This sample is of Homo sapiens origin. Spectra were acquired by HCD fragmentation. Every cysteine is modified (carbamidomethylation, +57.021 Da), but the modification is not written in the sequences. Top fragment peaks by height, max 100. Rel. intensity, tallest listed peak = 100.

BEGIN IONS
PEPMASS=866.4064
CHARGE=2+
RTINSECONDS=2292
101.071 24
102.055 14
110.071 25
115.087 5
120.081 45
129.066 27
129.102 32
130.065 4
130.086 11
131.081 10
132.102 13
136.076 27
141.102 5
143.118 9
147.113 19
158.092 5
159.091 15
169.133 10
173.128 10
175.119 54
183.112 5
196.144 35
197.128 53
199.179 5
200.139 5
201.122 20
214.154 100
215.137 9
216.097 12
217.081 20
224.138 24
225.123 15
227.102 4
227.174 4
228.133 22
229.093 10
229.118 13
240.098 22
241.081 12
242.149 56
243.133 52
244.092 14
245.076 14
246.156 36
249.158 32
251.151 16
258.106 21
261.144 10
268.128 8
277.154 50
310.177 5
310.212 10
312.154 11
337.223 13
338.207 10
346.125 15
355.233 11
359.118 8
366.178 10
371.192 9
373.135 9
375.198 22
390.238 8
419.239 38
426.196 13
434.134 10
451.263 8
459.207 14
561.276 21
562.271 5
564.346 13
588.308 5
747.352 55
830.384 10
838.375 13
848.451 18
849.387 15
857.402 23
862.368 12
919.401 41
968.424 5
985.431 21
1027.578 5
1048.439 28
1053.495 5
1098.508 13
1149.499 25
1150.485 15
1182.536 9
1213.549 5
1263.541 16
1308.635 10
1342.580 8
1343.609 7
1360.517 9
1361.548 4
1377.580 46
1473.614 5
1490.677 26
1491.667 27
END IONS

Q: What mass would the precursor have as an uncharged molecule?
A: M = (m/z − 1.00728) × 2 = 1730.798 Da.

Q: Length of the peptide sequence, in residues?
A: Residue count: 14.

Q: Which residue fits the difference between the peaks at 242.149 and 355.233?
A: Between the peaks lies a gap of 113.084, matching leucine or isoleucine (L/I), for which the residue mass is 113.084.

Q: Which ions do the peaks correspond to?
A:
101.071: a1
102.055: imm. E
158.092: y1-NH3
159.091: imm. W
175.119: y1
214.154: a2
224.138: b2-H2O
225.123: b2-NH3
242.149: b2
246.156: y2
337.223: b3-H2O
338.207: b3-NH3
355.233: b3
375.198: y3
451.263: b4-H2O
561.276: y4
747.352: y5
857.402: p-H2O++
862.368: y6
919.401: y7
968.424: b9-NH3
1048.439: y8
1149.499: y9
1263.541: y10
1377.580: y11
1473.614: y12-NH3
1490.677: y12

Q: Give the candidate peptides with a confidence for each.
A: QIINNTEGDWWEAR (prob. 99%)

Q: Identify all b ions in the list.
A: b2 and b3.

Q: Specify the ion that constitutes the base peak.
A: For m/z 214.154, the assignment is a2: the first 2 residues (QI), charge 1+, minus CO.

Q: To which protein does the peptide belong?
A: Tyrosine-protein kinase Yes (YES1, P07947), residues 119 to 132.